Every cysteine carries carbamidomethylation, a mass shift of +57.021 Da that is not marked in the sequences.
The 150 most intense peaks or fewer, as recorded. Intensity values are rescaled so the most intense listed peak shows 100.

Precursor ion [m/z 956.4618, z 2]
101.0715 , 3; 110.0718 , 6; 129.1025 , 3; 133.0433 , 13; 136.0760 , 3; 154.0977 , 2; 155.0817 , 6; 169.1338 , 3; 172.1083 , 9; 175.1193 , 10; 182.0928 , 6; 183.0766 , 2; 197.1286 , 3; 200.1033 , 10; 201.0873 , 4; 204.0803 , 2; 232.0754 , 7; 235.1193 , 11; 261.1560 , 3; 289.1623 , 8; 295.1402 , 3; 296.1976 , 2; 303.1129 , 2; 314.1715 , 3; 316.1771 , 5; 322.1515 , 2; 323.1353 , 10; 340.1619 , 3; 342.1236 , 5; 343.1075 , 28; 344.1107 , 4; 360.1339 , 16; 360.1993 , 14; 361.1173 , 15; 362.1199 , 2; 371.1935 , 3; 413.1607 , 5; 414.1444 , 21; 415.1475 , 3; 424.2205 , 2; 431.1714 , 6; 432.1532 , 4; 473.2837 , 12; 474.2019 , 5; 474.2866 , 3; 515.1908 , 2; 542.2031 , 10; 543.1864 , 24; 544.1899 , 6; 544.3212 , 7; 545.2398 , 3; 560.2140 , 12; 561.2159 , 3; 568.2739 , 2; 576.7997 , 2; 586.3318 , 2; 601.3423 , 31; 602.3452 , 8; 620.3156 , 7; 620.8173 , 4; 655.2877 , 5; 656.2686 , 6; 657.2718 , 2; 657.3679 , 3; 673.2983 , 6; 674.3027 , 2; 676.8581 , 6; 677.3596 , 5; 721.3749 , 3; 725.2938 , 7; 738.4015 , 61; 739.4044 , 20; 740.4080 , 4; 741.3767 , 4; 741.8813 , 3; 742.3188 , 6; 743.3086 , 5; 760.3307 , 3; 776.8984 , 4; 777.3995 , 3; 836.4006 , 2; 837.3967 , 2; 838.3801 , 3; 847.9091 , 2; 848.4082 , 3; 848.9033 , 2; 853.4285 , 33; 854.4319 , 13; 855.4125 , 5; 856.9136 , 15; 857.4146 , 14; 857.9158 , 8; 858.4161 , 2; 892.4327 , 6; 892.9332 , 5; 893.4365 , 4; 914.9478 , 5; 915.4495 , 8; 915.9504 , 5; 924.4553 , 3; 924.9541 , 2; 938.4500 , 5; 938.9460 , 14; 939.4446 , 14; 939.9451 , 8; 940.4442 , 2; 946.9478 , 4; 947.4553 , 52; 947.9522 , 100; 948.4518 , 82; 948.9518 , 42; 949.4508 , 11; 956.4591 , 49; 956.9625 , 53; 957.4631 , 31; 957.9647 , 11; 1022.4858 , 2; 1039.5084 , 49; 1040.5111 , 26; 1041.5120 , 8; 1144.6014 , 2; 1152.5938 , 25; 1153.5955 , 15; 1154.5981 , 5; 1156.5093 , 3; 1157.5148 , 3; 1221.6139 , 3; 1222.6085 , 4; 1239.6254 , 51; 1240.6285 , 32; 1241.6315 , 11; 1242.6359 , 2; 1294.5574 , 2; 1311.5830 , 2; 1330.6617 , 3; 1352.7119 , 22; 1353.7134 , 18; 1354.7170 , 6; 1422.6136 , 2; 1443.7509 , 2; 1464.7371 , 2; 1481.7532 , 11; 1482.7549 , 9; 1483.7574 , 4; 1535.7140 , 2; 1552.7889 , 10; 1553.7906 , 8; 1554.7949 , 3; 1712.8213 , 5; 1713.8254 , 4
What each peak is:
101.0715  a1
110.0718  Imm-H
133.0433  Imm-C(cam)
172.1083  a2
175.1193  y1
182.0928  b2-H2O
183.0766  b2-NH3
200.1033  b2
201.0873  int. AE
204.0803  int. AC-CO
232.0754  int. AC
289.1623  y2
303.1129  int. ACA
314.1715  int. AEL
342.1236  b3-H2O
343.1075  b3-NH3
344.1107  b3-NH3 M+1
360.1339  b3
360.1993  y3
361.1173  int. CAE
362.1199  int. CAE M+1
413.1607  b4-H2O
414.1444  b4-NH3
415.1475  b4-NH3 M+1
431.1714  b4
432.1532  int. ACAE
473.2837  y4
474.2019  int. CAEL
474.2866  y4 M+1
542.2031  b5-H2O
543.1864  b5-NH3
544.1899  b5-NH3 M+1
544.3212  y5
560.2140  b5
561.2159  b5 M+1
576.7997  y10^2+
601.3423  y6
602.3452  y6 M+1
620.3156  y11^2+
620.8173  y11^2+ M+1
655.2877  b6-H2O
656.2686  b6-NH3
657.2718  b6-NH3 M+1
673.2983  b6
674.3027  b6 M+1
676.8581  y12^2+
677.3596  y12^2+ M+1
721.3749  y7-NH3
738.4015  y7
739.4044  y7 M+1
740.4080  y7 M+2
741.3767  y13^2+
741.8813  y13^2+ M+1
742.3188  b7-H2O
743.3086  b7-NH3
760.3307  b7
776.8984  y14^2+
777.3995  y14^2+ M+1
836.4006  y8-NH3
837.3967  y8-NH3 M+1
847.9091  y15-H2O^2+
848.4082  y15-NH3^2+
848.9033  y15-NH3^2+ M+1
853.4285  y8
854.4319  y8 M+1
855.4125  b8-H2O
856.9136  y15^2+
857.4146  y15^2+ M+1
857.9158  y15^2+ M+2
858.4161  y15^2+ M+3
892.4327  y16^2+
892.9332  y16^2+ M+1
893.4365  y16^2+ M+2
947.4553  prec-H2O^2+
947.9522  prec-NH3^2+
948.4518  prec-NH3^2+ M+1
948.9518  prec-NH3^2+ M+2
949.4508  prec-NH3^2+ M+3
956.4591  prec^2+
956.9625  prec^2+ M+1
957.4631  prec^2+ M+2
957.9647  prec^2+ M+3
1022.4858  y9-NH3
1039.5084  y9
1040.5111  y9 M+1
1041.5120  y9 M+2
1152.5938  y10
1153.5955  y10 M+1
1154.5981  y10 M+2
1156.5093  b10-H2O
1157.5148  b10-H2O M+1
1221.6139  y11-H2O
1222.6085  y11-NH3
1239.6254  y11
1240.6285  y11 M+1
1241.6315  y11 M+2
1242.6359  y11 M+3
1294.5574  b11-NH3
1311.5830  b11
1352.7119  y12
1353.7134  y12 M+1
1354.7170  y12 M+2
1422.6136  b13-NH3
1464.7371  y13-NH3
1481.7532  y13
1482.7549  y13 M+1
1483.7574  y13 M+2
1552.7889  y14
1553.7906  y14 M+1
1554.7949  y14 M+2
1712.8213  y15
1713.8254  y15 M+1
Proposed peptides:
* QACAELSLWDHGALANR, confident
Modified residues: only the fixed ones
Calculated mass: 1910.9057 Da
Bonds covered: 16 of 16
Protein: Synaptotagmin-like protein 1 (SYTL1, Q8IYJ3)
Protein positions: 489-505
Neutral mass: 1910.909 Da
Residues whose order the peaks leave open: none

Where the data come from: The sample was obtained from Homo sapiens. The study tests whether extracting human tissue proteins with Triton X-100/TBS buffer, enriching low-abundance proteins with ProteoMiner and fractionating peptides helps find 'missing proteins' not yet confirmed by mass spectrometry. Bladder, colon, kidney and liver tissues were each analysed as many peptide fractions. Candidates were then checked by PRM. Experimental condition: material: bladder tissue; method: LC-MS/MS, Q Exactive HF. Proteolysis was carried out with trypsin. The fragments were produced by HCD.